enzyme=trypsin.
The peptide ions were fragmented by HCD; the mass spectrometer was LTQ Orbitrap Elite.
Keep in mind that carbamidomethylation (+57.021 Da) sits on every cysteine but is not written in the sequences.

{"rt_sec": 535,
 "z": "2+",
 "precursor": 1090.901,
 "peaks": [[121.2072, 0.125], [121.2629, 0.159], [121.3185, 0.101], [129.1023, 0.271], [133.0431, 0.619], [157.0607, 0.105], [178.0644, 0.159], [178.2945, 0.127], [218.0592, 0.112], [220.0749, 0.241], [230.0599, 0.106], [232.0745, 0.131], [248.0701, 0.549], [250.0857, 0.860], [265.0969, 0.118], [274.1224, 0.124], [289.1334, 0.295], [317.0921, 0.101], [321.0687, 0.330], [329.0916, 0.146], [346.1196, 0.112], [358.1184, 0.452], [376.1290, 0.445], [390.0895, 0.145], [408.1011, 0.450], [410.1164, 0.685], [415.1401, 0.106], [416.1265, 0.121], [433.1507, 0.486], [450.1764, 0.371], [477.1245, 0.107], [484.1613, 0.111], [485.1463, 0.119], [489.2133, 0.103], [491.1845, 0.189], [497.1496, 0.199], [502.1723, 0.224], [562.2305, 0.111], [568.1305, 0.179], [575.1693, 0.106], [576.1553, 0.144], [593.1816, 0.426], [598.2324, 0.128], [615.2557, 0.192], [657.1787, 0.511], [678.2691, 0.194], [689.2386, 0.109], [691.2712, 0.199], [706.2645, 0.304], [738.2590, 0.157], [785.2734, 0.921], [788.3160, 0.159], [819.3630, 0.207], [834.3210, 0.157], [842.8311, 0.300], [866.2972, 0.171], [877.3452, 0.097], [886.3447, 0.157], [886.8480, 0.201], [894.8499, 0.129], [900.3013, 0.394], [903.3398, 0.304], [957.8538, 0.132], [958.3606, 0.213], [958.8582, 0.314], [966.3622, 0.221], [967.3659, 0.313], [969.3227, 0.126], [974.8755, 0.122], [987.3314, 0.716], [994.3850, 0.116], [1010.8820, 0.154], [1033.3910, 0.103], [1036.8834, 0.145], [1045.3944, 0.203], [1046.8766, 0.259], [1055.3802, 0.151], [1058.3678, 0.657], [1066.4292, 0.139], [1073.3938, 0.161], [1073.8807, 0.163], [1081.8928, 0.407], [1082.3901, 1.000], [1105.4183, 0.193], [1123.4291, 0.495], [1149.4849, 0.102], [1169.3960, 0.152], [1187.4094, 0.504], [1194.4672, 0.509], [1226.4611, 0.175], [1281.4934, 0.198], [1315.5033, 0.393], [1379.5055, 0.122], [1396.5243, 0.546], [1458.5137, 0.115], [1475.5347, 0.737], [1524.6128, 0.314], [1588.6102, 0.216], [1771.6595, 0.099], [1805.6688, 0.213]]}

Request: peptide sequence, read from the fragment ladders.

The precursor is at m/z 1090.901, its charge is 2+, and its neutral mass is 2179.787 Da.

The y series is read from the C-terminus and starts from water plus a proton (19.018):
y2 250.0857: +231.0679 = a gap that fits A + C(+57.02) (order open)
y3 410.1164: +160.0307 = C(+57.02)
y4 497.1496: +87.0332 = S
y5 657.1787: +160.0291 = C(+57.02)
y6 785.2734: +128.0947 = K
y7 900.3013: +115.0279 = D
y8 987.3314: +87.0301 = S
y9 1058.3678: +71.0364 = A
y10 1187.4094: +129.0416 = E
y11 1315.5033: +128.0939 = K
y12 1475.5347: +160.0314 = C(+57.02)
y13 1588.6102: +113.0755 = L/I
y15 1805.6688: +217.0586 = a gap that fits C(+57.02) + G (order open)
The last y ion falls 375.13 short of MH+, which corresponds to a gap, left open

b series (read from the N-terminus; start 1.007, a proton):
b2 248.0701: +247.0628 = a gap that fits C(+57.02) + S (order open)
b3 376.1290: +128.0589 = Q
b4 433.1507: +57.0217 = G
b5 593.1816: +160.0309 = C(+57.02)
b6 706.2645: +113.0829 = L/I
b7 866.2972: +160.0327 = C(+57.02)
b8 994.3850: +128.0878 = K
b9 1123.4291: +129.0441 = E
b10 1194.4672: +71.0381 = A
b11 1281.4934: +87.0262 = S
b12 1396.5243: +115.0309 = D
b13 1524.6128: +128.0885 = K
b15 1771.6595: +247.0467 = a gap that fits C(+57.02) + S (order open)
Going from the last b ion to the whole peptide (MH+ minus water): 391.12 = a gap, left open

Sequence with mass gaps: [247.0628 Da]QGCLCKEASDKCSC[231.0679 Da]. Read L as L or I.

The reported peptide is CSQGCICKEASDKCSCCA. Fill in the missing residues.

247.0628: C(cam)S, 247.063 by calculation
231.0679: C(cam)A, 231.068 by calculation
The whole peptide comes to 2179.788 Da, against 2179.787 measured.

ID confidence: 99%
What each peak is: 133.04: a1 | 218.06: internal GC | 220.07: a2 | 230.06: b2-H2O | 232.07: y2-H2O | 248.07: b2 | 250.09: y2 | 274.12: internal CI | 289.13: internal CK | 321.07: internal CC | 346.12: internal QGC | 358.12: b3-H2O | 376.13: b3 | 390.09: internal CSC-H2O | 408.10: internal CSC | 410.12: y3 | 415.14: b4-H2O | 416.13: b4-NH3 | 433.15: b4 | 489.21: internal CKEA | 497.15: y4 | 568.13: internal CSCC | 575.17: b5-H2O | 576.16: b5-NH3 | 593.18: b5 | 657.18: y5 | 678.27: a6 | 689.24: b6-NH3 | 706.26: b6 | 785.27: y6 | 834.32: b14-NH3++ | 842.83: b14++ | 866.30: b7 | 877.35: b15-H2O++ | 886.34: b15++ | 886.85: b15++ 13C | 900.30: y7 | 903.34: y15++ | 957.85: b16-NH3++ | 958.36: y16-H2O++ | 958.86: y16-NH3++ | 966.36: b16++ | 967.37: y16++ | 969.32: y8-H2O | 987.33: y8 | 994.39: b8 | 1010.88: y17++ | 1058.37: y9 | 1081.89: parent-H2O++ | 1082.39: parent-NH3++ | 1105.42: b9-H2O | 1123.43: b9 | 1169.40: y10-H2O | 1187.41: y10 | 1194.47: b10 | 1281.49: b11 | 1315.50: y11 | 1379.51: b12-NH3 | 1396.52: b12 | 1458.51: y12-NH3 | 1475.53: y12 | 1524.61: b13 | 1588.61: y13 | 1771.66: b15 | 1805.67: y15